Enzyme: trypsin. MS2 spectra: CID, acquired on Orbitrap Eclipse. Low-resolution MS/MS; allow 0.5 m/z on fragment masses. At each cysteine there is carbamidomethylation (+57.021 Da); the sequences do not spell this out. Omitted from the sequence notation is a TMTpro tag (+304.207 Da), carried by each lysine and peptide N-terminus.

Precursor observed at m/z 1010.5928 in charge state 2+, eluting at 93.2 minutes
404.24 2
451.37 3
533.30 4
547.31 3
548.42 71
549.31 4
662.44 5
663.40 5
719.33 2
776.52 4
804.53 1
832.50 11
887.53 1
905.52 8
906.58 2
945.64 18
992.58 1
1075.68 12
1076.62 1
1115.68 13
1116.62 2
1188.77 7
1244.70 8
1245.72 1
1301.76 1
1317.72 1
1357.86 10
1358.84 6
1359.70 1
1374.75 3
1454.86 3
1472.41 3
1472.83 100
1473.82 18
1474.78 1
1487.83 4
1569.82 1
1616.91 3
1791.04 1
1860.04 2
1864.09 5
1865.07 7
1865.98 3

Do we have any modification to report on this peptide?
No, there is none to report.

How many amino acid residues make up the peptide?
Length: 13 residues.

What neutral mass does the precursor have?
First m/z − 1.00728, then × 2: 2019.171 Da.

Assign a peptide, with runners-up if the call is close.
  VEEGLLGIELDPK (confidence 99%)

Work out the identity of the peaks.
1472.83 b11, 548.42 y2, 945.64 b6, 1473.82 b11 isotope, 1115.68 b8, 1075.68 y7, 832.50 b5, 1357.86 b10, 1244.70 b9, 905.52 y5, 1188.77 y8, 663.40 y3, 662.44 b3, 549.31 y2 isotope, 533.30 b2, 776.52 y4, 1487.83 y11, 1454.86 b11-18, 451.37 y1, 1616.91 y12, 404.24 b1, 1116.62 b8 isotope, 906.58 y5 isotope, 887.53 y5-18, 1245.72 b9 isotope, 804.53 a5, 1076.62 y7 isotope, 1569.82 b12

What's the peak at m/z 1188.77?
That's y8 at m/z 1188.77, in other words the last 8 residues (LGIELDPK), charge 1+.

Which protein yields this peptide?
Cytochrome (KY5_7053c, A0A291QK38), residues 343 to 355.

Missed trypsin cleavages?
None.

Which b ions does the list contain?
b1, b2, b3, b5, b6, b8, b9, b10, b11 and b12.